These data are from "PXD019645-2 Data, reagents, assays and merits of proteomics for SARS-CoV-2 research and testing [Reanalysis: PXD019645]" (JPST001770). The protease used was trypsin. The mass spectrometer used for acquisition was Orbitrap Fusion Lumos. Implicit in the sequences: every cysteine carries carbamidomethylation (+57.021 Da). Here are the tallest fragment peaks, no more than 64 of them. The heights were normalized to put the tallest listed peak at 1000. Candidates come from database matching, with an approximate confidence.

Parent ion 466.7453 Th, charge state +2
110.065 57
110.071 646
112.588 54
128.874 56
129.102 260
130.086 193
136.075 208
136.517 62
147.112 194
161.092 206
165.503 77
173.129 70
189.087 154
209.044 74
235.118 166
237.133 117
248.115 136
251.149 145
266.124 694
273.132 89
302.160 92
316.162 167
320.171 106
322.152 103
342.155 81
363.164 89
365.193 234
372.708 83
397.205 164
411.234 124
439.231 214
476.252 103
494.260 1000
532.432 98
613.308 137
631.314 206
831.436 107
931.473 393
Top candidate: TSLHPSYK, near certain
Elemental formula: C42H65N11O13; Monoisotopic mass: 931.4763 Da; Error: -0.3 ppm; Explained intensity: 64%; Cleavages seen: 6 of 7; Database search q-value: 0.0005
Identified fragments: imm. H = 110.071; y1-H2O = 129.102; y1-NH3 = 130.086; imm. Y = 136.075; y1 = 147.112; a2 = 161.092; b2 = 189.087; internal HP = 235.118; internal LH = 251.149; y5^2+ = 316.162; internal HPS = 322.152; y6^2+ = 372.708; y3 = 397.205; a4 = 411.234; b4 = 439.231; y4-H2O = 476.252; y4 = 494.260; y5-H2O = 613.308; y5 = 631.314; y7 = 831.436